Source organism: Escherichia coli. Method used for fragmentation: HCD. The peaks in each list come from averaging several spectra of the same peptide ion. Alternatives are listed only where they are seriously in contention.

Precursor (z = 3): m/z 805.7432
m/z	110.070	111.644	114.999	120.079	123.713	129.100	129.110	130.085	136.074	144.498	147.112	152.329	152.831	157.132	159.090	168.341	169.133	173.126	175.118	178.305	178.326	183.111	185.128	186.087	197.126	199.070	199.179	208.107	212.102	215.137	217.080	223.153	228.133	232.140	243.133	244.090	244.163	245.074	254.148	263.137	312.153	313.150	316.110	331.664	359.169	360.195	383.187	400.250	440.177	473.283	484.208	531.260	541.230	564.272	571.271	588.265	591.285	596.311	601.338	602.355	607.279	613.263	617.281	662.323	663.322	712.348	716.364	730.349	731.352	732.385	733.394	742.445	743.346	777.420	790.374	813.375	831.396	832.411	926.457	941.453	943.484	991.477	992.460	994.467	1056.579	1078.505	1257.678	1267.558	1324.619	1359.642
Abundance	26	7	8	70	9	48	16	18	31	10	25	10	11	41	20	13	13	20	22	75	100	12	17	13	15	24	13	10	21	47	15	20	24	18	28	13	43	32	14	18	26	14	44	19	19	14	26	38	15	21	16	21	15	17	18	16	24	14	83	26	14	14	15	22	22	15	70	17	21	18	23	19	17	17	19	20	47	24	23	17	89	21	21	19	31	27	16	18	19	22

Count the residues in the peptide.
Peptide length = 22 residues.

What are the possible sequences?
EISLSEAPNFAEAIINN[+0.9840]QIQGR (prob. 90%); else EISLSEAPNFAEAIINNQ[+0.9840]IQGR (prob. 10%)

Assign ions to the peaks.
imm(F): 120.079
imm(R): 129.110
y1: 175.118
a2: 215.137
y2: 232.140
b2: 243.133
b3-H2O: 312.153
internal PNF: 359.169
y3: 360.195
y4: 473.283
y5: 601.338
b7-H2O: 712.348
y6: 716.364
b7: 730.349
y7-NH3: 813.375
y8-NH3: 926.457
b9: 941.453
y8: 943.484
y9: 1056.579
y20-NH3(2+): 1078.505
b13: 1359.642

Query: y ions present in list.
y1, y2, y3, y4, y5, y6, y8 and y9.

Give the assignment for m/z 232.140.
The annotation at m/z 232.140 is y2, which stands for the last 2 residues (GR), charge 1+.

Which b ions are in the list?
b2, b7, b9 and b13.